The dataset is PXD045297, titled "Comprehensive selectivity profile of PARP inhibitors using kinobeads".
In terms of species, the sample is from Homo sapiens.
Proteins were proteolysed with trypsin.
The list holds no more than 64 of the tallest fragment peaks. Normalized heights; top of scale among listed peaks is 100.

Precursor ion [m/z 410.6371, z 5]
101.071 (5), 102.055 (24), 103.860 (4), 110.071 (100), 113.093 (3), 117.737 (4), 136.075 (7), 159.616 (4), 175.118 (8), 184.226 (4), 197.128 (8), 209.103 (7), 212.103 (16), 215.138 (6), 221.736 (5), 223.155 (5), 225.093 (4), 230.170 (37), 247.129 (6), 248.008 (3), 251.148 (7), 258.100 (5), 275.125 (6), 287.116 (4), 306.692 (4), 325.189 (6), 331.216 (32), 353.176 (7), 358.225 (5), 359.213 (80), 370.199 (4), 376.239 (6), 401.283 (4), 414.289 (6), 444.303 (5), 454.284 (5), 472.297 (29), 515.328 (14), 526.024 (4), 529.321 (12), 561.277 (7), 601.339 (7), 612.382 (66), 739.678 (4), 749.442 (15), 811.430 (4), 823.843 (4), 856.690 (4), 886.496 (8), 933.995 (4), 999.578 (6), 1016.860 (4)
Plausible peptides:
* (+229.16)-EIEIQAHLHHPNILR	near certain
Calculated mass: 2048.1482 Da; Backbone bonds with an ion: 10 of 14; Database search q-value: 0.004; From protein: Aurora kinase B (AURKB, Q96GD4); Position in protein: 125-139
Fragment ions:
175.118,y1 +R
401.283,y3 +IL
515.328,y4 +N
612.382,y5 +P
306.692,y5(2+)
749.442,y6 +H
886.496,y7 +H
999.578,y8 +L
359.213,b1 +(+229.16)-E
472.297,b2 +I
601.339,b3 +E
454.284,b2-H2O
331.216,a1
444.303,a2
209.103,internal AH
212.103,internal PN
223.155,internal HL-CO
247.129,internal HH-CO
251.148,internal HL
275.125,internal HH
325.189,internal PNI
101.071,imm. Q
102.055,imm. E
110.071,imm. H
230.170,cleaved tag